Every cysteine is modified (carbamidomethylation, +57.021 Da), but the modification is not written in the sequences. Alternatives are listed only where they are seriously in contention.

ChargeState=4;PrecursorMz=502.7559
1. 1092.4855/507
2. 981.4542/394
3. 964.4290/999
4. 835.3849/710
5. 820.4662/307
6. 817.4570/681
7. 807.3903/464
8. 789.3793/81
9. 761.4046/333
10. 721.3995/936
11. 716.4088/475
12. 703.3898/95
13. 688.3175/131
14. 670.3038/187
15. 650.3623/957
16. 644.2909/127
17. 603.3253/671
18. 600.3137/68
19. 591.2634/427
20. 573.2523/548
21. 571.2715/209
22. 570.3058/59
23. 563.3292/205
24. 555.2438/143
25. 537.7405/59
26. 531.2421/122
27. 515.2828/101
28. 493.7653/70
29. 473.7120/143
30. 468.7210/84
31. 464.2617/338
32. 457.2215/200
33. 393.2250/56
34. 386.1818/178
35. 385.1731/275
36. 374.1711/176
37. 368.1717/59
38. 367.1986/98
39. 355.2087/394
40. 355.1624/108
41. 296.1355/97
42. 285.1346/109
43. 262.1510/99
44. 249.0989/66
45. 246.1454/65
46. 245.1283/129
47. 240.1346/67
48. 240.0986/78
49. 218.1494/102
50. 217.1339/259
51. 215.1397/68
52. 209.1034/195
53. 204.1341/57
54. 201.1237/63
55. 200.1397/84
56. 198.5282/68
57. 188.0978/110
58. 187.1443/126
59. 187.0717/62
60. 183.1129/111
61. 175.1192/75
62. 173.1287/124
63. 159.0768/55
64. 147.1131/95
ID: HQHTSPFEQVTLTFHAK 99%
PTMs: none | Share of listed intensity explained: 60% | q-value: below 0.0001 | Measured neutral mass: 2006.994 Da | Order not fixed by the main ion series: H1-S5, T13-F14
Marked peaks: {"147.1131": "y1", "187.1443": "internal TL-28", "200.1397": "y2-18", "201.1237": "y2-17", "209.1034": "internal HA", "215.1397": "internal TL", "217.1339": "internal PF-28", "218.1494": "y2", "245.1283": "internal PF", "249.0989": "b2-17", "285.1346": "internal FH", "296.1355": "b5^2", "355.2087": "y3", "368.1717": "internal TFH-18", "374.1711": "internal PFE", "385.1731": "b3-18", "386.1818": "internal TFH", "457.2215": "internal TFHA", "473.7120": "b8-18^2", "537.7405": "b9-18^2", "573.2523": "b5-18", "591.2634": "b5", "603.3253": "y5", "670.3038": "b6-18", "688.3175": "b6", "716.4088": "y6", "807.3903": "a7", "817.4570": "y7", "835.3849": "b7", "964.4290": "b8", "1092.4855": "b9"}

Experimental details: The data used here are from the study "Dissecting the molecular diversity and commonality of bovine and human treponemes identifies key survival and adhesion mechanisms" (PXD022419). Recorded for this sample: organism: Treponema phagedenis; material: cell pellet. Digested with trypsin. Instrument used: Q Exactive.